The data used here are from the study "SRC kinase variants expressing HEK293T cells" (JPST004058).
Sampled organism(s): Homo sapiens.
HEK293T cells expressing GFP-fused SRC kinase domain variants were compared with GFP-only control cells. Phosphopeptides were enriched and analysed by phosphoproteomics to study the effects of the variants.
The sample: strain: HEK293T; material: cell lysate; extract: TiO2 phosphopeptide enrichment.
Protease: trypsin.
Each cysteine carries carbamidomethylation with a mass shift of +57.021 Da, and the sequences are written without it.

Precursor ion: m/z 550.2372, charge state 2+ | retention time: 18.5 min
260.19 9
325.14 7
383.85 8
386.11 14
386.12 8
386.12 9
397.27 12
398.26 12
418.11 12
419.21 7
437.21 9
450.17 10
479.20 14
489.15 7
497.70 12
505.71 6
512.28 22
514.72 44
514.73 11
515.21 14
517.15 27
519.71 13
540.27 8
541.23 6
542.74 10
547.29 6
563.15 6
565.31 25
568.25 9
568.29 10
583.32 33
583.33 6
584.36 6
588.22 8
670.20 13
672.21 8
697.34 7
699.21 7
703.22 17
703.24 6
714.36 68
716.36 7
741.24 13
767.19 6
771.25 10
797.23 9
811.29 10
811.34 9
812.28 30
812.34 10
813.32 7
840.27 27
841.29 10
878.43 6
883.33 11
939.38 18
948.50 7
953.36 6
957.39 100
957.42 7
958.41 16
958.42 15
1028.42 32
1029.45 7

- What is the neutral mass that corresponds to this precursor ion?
  Neutral mass = 2 × (m/z − 1.00728) = 1098.460 Da.

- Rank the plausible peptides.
  1. AAY[Phospho]MADHLK	very high

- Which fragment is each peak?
  957.39 y7
714.36 y6
514.72 y8^2
583.32 y5
1028.42 y8
812.28 a7
517.15 b4
840.27 b7
565.31 y5-H2O
512.28 y4
939.38 y7-H2O
703.22 b6
479.20 y7^2
260.19 y2
386.12 b3
489.15 a4
697.34 y6-NH3
505.71 y8-H2O^2
541.23 precursor-H2O^2
953.36 b8